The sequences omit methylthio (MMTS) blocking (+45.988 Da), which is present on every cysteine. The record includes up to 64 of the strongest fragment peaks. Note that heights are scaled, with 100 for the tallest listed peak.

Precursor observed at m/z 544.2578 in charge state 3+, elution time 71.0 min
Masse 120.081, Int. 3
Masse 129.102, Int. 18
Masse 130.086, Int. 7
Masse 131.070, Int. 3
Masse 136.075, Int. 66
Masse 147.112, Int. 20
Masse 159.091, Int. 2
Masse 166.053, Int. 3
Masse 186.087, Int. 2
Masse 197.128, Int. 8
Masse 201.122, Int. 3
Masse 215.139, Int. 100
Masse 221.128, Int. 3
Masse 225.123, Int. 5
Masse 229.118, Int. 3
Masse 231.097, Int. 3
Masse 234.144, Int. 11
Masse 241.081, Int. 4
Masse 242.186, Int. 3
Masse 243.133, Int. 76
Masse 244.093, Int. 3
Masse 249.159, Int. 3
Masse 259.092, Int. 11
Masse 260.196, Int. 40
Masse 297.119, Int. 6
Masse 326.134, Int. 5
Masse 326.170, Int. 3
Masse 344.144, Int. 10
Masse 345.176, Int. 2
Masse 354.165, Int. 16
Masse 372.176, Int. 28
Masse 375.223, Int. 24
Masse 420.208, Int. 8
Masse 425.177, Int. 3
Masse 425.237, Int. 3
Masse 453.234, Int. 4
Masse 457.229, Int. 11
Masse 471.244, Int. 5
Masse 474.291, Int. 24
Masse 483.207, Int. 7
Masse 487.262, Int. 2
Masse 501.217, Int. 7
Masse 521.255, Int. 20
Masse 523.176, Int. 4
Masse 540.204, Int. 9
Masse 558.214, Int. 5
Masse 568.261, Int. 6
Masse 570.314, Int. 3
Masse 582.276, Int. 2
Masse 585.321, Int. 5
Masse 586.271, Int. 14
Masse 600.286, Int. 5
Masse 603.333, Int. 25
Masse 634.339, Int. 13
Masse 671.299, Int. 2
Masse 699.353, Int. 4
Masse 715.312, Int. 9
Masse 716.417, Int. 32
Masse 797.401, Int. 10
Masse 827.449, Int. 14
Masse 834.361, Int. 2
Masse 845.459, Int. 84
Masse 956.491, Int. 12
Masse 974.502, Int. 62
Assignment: EGQQDIYYITGESK
ID confidence: very high, 99%
Close rivals: n/a
Elemental formula: C71H107N17O27
Calculated monoisotopic mass: 1629.7522 Da
Error: -0.4 ppm
Explained intensity: 22%
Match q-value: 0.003
Source protein: Histidine kinase/HSP90-like ATPase domain-containing protein (AXG93_4689s1050, A0A176WK91)
Position in protein: 461-474
Measured neutral mass: 1629.752 Da
Fragment ions:
y1	147.112
y2	234.144
y4	420.208
y5	521.255
y6	634.339
y7	797.401
b5	558.214
b6	671.299
b7	834.361
y1-H2O	129.102
y1-NH3	130.086
y3-H2O	345.176
b3-H2O	297.119
b4-H2O	425.177
b5-H2O	540.204
Y immonium	136.075
Likely co-fragmented peptide: IEELEVDIK (2+, m/z 544.30): b2 243.133, y2 260.196, b3 372.176, y3 375.223, y4 474.291, y5 603.333, y6 716.417, y7 845.459, y8 974.502

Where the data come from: Organism of origin: Marchantia polymorpha. Enzyme used for proteolysis: trypsin. Instrument used: Orbitrap Exploris 480. Fragmentation used: HCD.